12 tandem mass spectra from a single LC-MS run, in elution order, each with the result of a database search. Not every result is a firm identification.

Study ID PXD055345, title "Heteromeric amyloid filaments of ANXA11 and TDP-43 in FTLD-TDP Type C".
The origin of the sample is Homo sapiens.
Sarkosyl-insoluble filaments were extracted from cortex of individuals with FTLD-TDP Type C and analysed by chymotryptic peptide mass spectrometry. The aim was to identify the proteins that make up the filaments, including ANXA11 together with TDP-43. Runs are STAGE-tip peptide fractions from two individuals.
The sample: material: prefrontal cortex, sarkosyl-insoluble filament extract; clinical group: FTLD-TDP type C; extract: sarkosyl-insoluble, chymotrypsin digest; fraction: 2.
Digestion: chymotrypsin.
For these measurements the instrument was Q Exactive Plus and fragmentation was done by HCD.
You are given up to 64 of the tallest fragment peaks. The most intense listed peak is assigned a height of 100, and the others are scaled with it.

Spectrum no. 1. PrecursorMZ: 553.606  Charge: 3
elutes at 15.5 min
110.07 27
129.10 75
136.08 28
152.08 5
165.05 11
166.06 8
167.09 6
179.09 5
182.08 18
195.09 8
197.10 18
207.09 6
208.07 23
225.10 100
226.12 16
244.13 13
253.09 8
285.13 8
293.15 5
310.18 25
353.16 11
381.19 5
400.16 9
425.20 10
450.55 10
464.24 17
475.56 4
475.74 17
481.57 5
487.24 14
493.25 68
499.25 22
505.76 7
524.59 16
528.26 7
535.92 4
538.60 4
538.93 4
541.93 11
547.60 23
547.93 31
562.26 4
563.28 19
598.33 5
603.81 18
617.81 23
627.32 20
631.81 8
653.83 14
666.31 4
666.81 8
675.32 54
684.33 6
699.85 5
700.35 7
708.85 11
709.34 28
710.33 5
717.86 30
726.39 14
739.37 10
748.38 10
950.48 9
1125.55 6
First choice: SHQKRTPDFHDKY
Assignment confidence: 99%
Modified residues: none
Molecular formula: C73H107N23O22
Bonds covered: 8 of 12
Neutral mass: 1657.796 Da
Peak labels:
imm. H: 110.07
imm. Y: 136.08
y1: 182.08
a2: 197.10
b2-18: 207.09
b2: 225.10
int DK: 244.13
int HD: 253.09
int FH: 285.13
y2-17: 293.15
y2: 310.18
b3: 353.16
int HDK: 381.19
int DFH: 400.16
y3: 425.20
b8^2: 475.74
y12^3: 524.59
int FHDK: 528.26
prec-18^3: 547.60
prec-17^3: 547.93
y4: 562.26
b10^2: 617.81
y10^2: 653.83
b11-18^2: 666.31
b11-17^2: 666.81
b11^2: 675.32
y11-18^2: 708.85
y11^2: 717.86
b12^2: 739.37
b8: 950.48

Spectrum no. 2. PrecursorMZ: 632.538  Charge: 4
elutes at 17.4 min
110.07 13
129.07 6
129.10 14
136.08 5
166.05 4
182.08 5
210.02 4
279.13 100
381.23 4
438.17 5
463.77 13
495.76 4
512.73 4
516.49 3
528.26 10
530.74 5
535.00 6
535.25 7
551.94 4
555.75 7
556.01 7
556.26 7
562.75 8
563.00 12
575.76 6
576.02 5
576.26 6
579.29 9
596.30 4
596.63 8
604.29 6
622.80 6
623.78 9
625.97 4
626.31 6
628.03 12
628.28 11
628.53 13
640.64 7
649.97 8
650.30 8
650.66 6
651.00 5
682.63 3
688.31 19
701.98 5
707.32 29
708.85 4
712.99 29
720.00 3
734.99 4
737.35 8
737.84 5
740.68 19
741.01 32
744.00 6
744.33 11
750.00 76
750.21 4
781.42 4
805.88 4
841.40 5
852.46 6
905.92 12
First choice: RC[Carbamidomethyl]ERC[Carbamidomethyl]GKTLTPGGHAEHDGQPY as its M+1 isotope
Assignment confidence: 90%
Modified residues: carbamidomethylation on C2 and carbamidomethylation on C5
Molecular formula: C103H160N36O35S2
Bonds covered: 10 of 21
Neutral mass: 2526.123 Da (M+1 peak)
Peak labels:
imm. H: 110.07
imm. Y: 136.08
y1: 182.08
y2: 279.13
int HDGQ: 438.17
b16^3: 604.29
b10-18^2: 622.80
prec-17^4: 628.03
prec-17^4 isotope: 628.28
prec-17^4 2nd isotope: 628.53
b17^3: 649.97
b18^3: 688.31
b19^3: 707.32
b12^2: 708.85
b13^2: 737.35
b20^3: 750.00
b14^2: 805.88
b15^2: 841.40
b16^2: 905.92

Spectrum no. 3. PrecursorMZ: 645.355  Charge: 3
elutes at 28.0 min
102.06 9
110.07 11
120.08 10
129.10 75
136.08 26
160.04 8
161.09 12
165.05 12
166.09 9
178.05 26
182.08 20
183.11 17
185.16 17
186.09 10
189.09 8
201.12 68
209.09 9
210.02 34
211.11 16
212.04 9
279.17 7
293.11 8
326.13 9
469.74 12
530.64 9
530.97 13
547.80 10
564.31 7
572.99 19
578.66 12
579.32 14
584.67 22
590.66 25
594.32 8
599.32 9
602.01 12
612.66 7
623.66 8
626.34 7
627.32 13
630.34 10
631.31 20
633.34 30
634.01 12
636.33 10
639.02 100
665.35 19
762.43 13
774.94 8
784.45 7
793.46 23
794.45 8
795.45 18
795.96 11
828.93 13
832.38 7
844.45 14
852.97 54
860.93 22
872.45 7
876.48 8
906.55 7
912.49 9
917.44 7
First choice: EVDAQRKEAIKAKVGQY as its M+1 isotope
Assignment confidence: 90%
Modified residues: none
Molecular formula: C84H141N25O27
Bonds covered: 8 of 16
Neutral mass: 1933.043 Da (M+1 peak)
Peak labels:
a1: 102.06
imm. Y: 136.08
y1: 182.08
int GQ: 186.09
a2: 201.12
b2-18: 211.11
y2-17: 293.11
b3-18: 326.13
b8-18^2: 469.74
y14^3: 530.64
y14^3 isotope: 530.97
y5: 594.32
y16^3: 602.01
b11-17^2: 626.34
prec-18^3: 639.02
y6: 665.35
b14-18^2: 774.94
y7: 793.46
y14^2: 795.45
y15-17^2: 844.45
y15^2: 852.97
b16^2: 876.48
y8: 906.55

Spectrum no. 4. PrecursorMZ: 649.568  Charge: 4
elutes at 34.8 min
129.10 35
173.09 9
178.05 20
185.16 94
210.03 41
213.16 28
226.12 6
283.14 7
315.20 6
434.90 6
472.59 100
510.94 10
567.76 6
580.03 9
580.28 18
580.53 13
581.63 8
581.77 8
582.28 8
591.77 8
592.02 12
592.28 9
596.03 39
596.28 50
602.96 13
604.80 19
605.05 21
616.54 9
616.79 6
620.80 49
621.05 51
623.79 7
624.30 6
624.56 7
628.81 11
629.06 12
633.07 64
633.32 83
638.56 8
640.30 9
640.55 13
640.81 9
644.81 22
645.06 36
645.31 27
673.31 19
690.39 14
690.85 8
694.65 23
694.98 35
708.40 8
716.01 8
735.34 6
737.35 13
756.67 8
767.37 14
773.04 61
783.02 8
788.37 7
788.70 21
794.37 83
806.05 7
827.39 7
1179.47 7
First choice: LVGNKC[Carbamidomethyl]DM[Oxidation]EDERVVSSERGRQL as its M+2 isotope
Assignment confidence: 55%
Next best: none of these [45%]
Neutral mass: 2594.243 Da (M+2 peak)
Peak labels:
a2: 185.16
b2: 213.16
y5^2: 315.20
y12^3: 472.59
y13^3: 510.94
y20^4: 596.03
y20^4 isotope: 596.28
y15^3: 602.96
y21^4: 620.80
y21^4 isotope: 621.05
prec-64^4: 633.07
prec-64^4 isotope: 633.32
prec-17^4: 644.81
prec-17^4 isotope: 645.06
prec-17^4 2nd isotope: 645.31
y17^3: 694.65
y17^3 isotope: 694.98
y18^3: 737.35
y20^3: 794.37
y21^3: 827.39

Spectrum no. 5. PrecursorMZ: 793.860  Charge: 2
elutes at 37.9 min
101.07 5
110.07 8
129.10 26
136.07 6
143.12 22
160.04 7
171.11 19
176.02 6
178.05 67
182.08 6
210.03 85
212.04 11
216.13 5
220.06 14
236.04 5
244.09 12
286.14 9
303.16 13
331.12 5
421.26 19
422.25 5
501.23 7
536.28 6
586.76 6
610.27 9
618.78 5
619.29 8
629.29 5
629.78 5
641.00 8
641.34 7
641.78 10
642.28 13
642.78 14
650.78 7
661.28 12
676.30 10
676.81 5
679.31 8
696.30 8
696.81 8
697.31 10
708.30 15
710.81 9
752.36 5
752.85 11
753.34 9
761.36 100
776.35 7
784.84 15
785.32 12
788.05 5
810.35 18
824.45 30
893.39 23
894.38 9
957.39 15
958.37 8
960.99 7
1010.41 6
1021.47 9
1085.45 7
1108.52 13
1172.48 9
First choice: GLDQSKM[Oxidation]NC[Carbamidomethyl]DRVF as its M+1 isotope
Assignment confidence: 99%
Modified residues: oxidation on M7 and carbamidomethylation on C9
Molecular formula: C64H104N20O23S2
Bonds covered: 11 of 12
Neutral mass: 1585.705 Da (M+1 peak)
Peak labels:
imm. Q: 101.07
a2: 143.12
b2: 171.11
b3: 286.14
int DQS: 331.12
y3: 421.26
b5: 501.23
y4: 536.28
y9^2: 586.76
y10-64^2: 618.78
y10-18^2: 641.78
y10-17^2: 642.28
y10-17^2 isotope: 642.78
y10^2: 650.78
b11^2: 661.28
y5: 696.30
y11^2: 708.30
b12^2: 710.81
prec-64^2: 761.36
b7: 776.35
prec-17^2: 784.84
y6: 810.35
y7-64: 893.39
y7: 957.39

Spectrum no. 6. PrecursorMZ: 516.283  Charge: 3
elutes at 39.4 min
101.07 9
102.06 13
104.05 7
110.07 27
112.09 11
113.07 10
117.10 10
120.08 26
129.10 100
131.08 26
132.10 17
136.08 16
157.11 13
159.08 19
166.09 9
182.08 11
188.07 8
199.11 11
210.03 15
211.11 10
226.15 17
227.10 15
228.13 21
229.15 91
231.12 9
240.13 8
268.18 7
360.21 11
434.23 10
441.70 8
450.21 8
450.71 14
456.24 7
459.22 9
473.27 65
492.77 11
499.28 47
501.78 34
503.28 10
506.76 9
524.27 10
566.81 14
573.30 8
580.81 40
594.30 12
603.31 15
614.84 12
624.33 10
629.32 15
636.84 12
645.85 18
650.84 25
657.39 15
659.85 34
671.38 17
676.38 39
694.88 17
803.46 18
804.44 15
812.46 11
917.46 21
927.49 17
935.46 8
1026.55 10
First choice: ASPKHVDANRELPL
Assignment confidence: 99%
Modified residues: none
Molecular formula: C67H111N21O21
Bonds covered: 7 of 13
Neutral mass: 1545.827 Da
Peak labels:
imm. E: 102.06
imm. H: 110.07
imm. R-17: 112.09
a2: 131.08
y1: 132.10
b2: 159.08
a3: 228.13
y2: 229.15
b5-18: 503.28
y10-18^2: 573.30
b11-18^2: 594.30
b11^2: 603.31
b12-18^2: 650.84
b12^2: 659.85
y12^2: 694.88
y7: 812.46
y8: 927.49
y9: 1026.55

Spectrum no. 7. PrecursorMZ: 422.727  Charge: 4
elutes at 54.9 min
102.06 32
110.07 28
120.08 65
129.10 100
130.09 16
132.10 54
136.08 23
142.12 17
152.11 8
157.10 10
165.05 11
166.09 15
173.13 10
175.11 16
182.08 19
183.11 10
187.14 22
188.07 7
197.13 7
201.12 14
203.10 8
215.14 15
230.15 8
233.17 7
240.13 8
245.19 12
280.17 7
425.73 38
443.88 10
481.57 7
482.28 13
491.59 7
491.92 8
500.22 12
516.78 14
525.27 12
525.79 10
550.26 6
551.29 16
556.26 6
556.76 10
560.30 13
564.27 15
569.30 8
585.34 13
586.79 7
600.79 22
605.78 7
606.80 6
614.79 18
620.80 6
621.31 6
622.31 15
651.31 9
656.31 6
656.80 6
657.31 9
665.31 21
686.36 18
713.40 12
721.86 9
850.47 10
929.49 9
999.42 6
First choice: LTTKNAEFDRHELL as its M+1 isotope
Assignment confidence: 99%
Modified residues: none
Molecular formula: C74H119N21O24
Bonds covered: 7 of 13
Neutral mass: 1686.879 Da (M+1 peak)
Peak labels:
imm. E: 102.06
imm. H: 110.07
imm. F: 120.08
y1: 132.10
a2: 187.14
b2-18: 197.13
b2: 215.14
y2: 245.19
b12^3: 481.57
y12^3: 491.59
y12^3 isotope: 491.92
y13^3: 525.27
int FDRH: 556.26
y10^2: 622.31
y11^2: 686.36
b12^2: 721.86
y7: 929.49

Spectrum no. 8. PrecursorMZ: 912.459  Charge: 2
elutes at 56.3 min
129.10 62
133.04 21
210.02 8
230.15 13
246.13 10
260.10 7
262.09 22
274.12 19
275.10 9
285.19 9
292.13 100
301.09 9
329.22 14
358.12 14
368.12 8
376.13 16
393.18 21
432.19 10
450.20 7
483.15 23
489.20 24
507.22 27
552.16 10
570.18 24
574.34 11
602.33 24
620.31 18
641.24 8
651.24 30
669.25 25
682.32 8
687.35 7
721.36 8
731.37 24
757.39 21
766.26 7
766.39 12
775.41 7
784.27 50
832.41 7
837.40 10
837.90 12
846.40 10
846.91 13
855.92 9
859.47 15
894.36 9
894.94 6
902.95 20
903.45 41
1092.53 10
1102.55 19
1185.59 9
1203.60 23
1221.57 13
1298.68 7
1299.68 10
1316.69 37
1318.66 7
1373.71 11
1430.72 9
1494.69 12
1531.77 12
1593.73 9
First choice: KTVC[Carbamidomethyl]IEKNETLGGTC[Carbamidomethyl]L as its M+1 isotope
Assignment confidence: 99%
Modified residues: carbamidomethylation on C4 and carbamidomethylation on C15
Molecular formula: C75H131N21O27S2
Bonds covered: 12 of 15
Neutral mass: 1822.903 Da (M+1 peak)
Peak labels:
imm. C(cam): 133.04
b2: 230.15
int VC[Carbamidomethyl]: 260.10
int TC[Carbamidomethyl]: 262.09
y2-18: 274.12
y2: 292.13
b3: 329.22
int GGTC[Carbamidomethyl]: 376.13
y3: 393.18
y4-18: 432.19
y4: 450.20
y5-18: 489.20
y5: 507.22
a5: 574.34
b5: 602.33
y6: 620.31
b12^2: 687.35
y7: 721.36
b6: 731.37
b14-18^2: 757.39
b14^2: 766.39
b15-18^2: 837.40
b15-17^2: 837.90
b15^2: 846.40
b15^2 isotope: 846.91
b7: 859.47
prec-18^2: 902.95
prec-17^2: 903.45
y10: 1092.53
b9: 1102.55
b10-18: 1185.59
b10: 1203.60
y11: 1221.57
b11-18: 1298.68
b11-17: 1299.68
b11: 1316.69
b12: 1373.71
b13: 1430.72
y13: 1494.69
b14: 1531.77
y14: 1593.73

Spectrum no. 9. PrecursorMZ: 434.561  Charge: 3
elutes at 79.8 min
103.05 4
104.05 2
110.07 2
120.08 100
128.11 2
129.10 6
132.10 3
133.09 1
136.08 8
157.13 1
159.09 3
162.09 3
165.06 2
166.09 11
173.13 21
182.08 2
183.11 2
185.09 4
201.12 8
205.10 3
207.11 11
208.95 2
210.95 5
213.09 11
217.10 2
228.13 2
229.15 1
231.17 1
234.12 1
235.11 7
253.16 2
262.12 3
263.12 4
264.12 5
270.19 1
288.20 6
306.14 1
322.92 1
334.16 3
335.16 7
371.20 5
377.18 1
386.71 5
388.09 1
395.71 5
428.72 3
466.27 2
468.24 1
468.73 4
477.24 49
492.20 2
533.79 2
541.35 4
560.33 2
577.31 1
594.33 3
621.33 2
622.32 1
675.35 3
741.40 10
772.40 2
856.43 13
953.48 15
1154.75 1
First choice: FSIPDFQRKY as its M+1 isotope
Assignment confidence: 99%
Modified residues: none
Molecular formula: C62H89N15O16
Bonds covered: 8 of 9
Neutral mass: 1300.661 Da (M+1 peak)
Peak labels:
imm. F: 120.08
imm. Y: 136.08
int SI-28: 173.13
y1: 182.08
int SI-18: 183.11
int PD-28: 185.09
int SI: 201.12
a2: 207.11
int PD: 213.09
b2-18: 217.10
b2: 235.11
y5^2: 371.20
y6^2: 428.72
y3: 466.27
y7-18^2: 468.24
y7-17^2: 468.73
y7^2: 477.24
y8^2: 533.79
int FQRK: 560.33
y9^2: 577.31
y4: 594.33
y5: 741.40
int PDFQRK: 772.40
y6: 856.43
y7: 953.48

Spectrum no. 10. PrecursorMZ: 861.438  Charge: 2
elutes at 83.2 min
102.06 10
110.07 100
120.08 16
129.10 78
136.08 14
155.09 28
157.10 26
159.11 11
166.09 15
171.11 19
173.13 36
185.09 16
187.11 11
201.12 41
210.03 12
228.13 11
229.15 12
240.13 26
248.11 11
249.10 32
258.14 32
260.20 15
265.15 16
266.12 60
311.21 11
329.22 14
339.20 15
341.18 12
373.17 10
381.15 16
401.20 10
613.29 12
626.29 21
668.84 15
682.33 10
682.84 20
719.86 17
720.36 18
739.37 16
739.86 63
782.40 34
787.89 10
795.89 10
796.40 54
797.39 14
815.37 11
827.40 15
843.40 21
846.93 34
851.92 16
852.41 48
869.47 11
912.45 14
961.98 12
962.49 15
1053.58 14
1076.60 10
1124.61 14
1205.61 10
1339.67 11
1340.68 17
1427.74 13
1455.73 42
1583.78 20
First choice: IGSVEEAEKNQGLTVF as its M+1 isotope
Assignment confidence: 65%
Next best: IGSVEEAEKN[Deamidated]QGLTVF [5%]; none of these [30%]
Neutral mass: 1720.861 Da (M+1 peak)
Peak labels for the leading candidate:
imm. E: 102.06
imm. F: 120.08
y1: 166.09
b2: 171.11
b3-18: 240.13
b3: 258.14
y2: 265.15
b4-18: 339.20
b12-17^2: 613.29
y12^2: 682.84
b14-18^2: 719.86
b14-17^2: 720.36
y15-17^2: 795.89
b8: 815.37

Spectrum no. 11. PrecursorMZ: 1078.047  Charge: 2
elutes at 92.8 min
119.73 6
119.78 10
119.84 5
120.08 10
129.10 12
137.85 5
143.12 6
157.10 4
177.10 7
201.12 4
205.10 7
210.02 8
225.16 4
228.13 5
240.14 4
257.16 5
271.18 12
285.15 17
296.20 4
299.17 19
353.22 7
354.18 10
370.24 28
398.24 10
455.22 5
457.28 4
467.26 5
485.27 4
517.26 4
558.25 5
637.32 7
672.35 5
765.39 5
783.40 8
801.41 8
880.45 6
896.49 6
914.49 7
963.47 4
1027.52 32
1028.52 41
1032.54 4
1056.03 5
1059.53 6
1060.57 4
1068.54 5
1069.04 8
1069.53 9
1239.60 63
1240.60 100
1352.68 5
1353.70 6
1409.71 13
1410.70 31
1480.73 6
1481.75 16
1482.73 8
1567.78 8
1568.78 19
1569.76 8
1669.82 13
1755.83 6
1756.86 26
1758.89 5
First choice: VGAGISTSAGIPDFRSPSTGLY as its M+2 isotope
Assignment confidence: 99%
Modified residues: none
Molecular formula: C95H149N25O32
Bonds covered: 13 of 21
Neutral mass: 2154.079 Da (M+2 peak)
Peak labels:
imm. F: 120.08
a2: 129.10
b2: 157.10
b3: 228.13
a4: 257.16
b4: 285.15
int GAGI: 299.17
a5: 370.24
b5: 398.24
a6: 457.28
b6-18: 467.26
b6: 485.27
y6: 637.32
b10-18: 783.40
b10: 801.41
y8: 880.45
b11-18: 896.49
b11: 914.49
y19^2: 963.47
y9: 1027.52
y9 isotope: 1028.52
prec-17^2: 1068.54
prec-17^2 isotope: 1069.04
y11: 1239.60
y11 isotope: 1240.60
y12: 1352.68
y12 isotope: 1353.70
y13: 1409.71
y13 isotope: 1410.70
y14: 1480.73
y15: 1567.78
y15 isotope: 1568.78
y17: 1755.83

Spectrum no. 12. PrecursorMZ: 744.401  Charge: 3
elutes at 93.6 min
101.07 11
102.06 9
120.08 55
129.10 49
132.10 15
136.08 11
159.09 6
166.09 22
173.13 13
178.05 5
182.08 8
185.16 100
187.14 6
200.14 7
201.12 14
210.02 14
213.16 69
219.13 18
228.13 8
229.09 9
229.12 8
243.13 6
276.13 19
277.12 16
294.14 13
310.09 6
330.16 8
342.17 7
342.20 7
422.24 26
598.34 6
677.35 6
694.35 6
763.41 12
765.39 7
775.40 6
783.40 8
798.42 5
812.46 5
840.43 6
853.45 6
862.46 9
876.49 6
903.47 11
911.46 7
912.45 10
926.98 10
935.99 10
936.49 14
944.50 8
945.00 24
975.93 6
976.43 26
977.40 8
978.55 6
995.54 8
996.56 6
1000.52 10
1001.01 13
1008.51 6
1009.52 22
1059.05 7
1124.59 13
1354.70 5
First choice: IVEPSRELAEQTLNNIKQF as its M+2 isotope
Assignment confidence: 85%
Next best: IVEPSRELAEQ[Deamidated]TLNNIKQF as its M+1 isotope [10%]
Modified residues: none
Molecular formula: C98H161N27O32
Bonds covered: 9 of 18
Neutral mass: 2230.181 Da (M+2 peak)
Peak labels for the leading candidate:
imm. Q: 101.07
imm. E: 102.06
imm. F: 120.08
y1: 166.09
a2: 185.16
int LN-28: 200.14
int VE-28: 201.12
b2: 213.16
int LN: 228.13
int NN: 229.09
int VE: 229.12
int EL: 243.13
y2-18: 276.13
y2-17: 277.12
y2: 294.14
int LNN: 342.17
b3: 342.20
y3: 422.24
b12^2: 677.35
y6: 763.41
y13-18^2: 765.39
y7: 876.49
y16-17^2: 935.99
y16-17^2 isotope: 936.49
y16^2: 944.50
y16^2 isotope: 945.00
b9: 995.54
y17-17^2: 1000.52
b10: 1124.59